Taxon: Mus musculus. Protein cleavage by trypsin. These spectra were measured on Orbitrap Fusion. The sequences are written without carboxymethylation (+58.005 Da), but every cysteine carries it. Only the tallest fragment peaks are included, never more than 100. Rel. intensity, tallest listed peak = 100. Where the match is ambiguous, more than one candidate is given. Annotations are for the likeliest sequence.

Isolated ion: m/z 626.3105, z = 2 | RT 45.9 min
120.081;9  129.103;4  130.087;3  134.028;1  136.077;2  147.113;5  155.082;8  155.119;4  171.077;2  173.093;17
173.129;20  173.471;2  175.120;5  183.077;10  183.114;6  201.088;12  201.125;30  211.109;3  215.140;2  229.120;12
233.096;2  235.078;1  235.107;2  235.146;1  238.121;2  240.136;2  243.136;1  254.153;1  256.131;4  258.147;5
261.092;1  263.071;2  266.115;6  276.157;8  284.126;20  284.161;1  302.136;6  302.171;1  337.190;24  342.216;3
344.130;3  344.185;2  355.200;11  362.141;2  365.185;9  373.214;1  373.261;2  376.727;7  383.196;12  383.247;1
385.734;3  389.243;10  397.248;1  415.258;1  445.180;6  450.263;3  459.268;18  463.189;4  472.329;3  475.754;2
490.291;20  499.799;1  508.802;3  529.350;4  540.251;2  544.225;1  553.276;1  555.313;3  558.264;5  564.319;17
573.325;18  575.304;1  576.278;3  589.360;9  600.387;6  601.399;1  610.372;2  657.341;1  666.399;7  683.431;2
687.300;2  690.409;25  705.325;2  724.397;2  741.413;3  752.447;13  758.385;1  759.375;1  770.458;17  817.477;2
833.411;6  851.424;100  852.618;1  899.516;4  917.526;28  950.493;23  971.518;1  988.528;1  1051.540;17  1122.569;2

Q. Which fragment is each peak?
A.
y1 +K 147.11
y2 +E 276.16
y3 +L 389.24
y4 +T 490.29
y5 +V 589.36
y6 +T 690.41
y7 +C 851.42
y8 +V 950.49
y8++ 475.75
y9 +T 1051.54
y10 +A 1122.57
b2 +EA 201.09
b3 +T 302.14
y1-H2O 129.10
y1-NH3 130.09
y2-H2O 258.15
y7-H2O 833.41
y10-NH3++ 553.28
b2-H2O 183.08
b3-H2O 284.13
b4-H2O 383.20
a2 173.09
int TV-CO 173.13
int TV-H2O 183.11
int TV 201.13
int TL 215.14
int VC-CO 233.10
int CT-CO 235.08
int LE 243.14
int VC 261.09
int CT 263.07
int TVT-H2O 284.16
int TVT 302.17
int TVC-H2O 344.13
int TLE 344.19
int TVC 362.14
int TVTL 415.26
int TVCT 463.19

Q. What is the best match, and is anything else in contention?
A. EATVCTVTLEK
Match confidence: 0.99

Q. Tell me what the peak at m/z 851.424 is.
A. What appears at m/z 851.424 is y7, namely the last 7 residues (CTVTLEK), charge 1+.

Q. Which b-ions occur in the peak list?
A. b2 and b3.

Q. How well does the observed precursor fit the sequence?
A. Calculated m/z: 626.3105; error: 0.0 ppm.